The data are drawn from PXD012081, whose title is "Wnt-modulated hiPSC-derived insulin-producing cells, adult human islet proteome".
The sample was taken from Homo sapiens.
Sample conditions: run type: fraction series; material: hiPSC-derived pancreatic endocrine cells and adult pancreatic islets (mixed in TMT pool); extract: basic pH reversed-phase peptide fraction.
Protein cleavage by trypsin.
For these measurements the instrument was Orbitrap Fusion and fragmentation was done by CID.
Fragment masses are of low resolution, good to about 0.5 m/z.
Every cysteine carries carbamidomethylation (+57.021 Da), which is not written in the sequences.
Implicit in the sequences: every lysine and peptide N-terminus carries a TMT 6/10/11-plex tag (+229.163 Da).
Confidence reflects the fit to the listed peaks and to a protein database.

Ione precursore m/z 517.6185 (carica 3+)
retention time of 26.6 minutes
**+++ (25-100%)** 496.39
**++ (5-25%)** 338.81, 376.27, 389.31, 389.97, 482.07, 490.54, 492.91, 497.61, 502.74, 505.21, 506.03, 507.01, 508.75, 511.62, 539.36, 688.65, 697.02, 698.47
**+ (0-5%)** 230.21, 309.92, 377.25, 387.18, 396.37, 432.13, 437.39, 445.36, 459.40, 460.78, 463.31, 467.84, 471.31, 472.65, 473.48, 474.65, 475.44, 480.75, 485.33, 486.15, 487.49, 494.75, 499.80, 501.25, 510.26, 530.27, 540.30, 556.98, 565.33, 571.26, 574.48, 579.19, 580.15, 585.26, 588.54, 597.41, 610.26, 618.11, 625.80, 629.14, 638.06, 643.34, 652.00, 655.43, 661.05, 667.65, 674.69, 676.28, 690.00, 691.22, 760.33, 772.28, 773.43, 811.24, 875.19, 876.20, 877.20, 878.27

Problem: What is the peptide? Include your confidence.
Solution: {"LQM[Oxidation]AADHYK": 0.99}

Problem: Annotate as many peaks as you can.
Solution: 376.27 [y1], 377.25 [y1 13C], 396.37 [y4^2+], 471.31 [b2], 511.62 [precursor-18^3+], 539.36 [y2], 540.30 [y2 13C]

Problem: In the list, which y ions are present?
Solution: y1, y2 and y4.

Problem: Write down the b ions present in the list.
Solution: b2.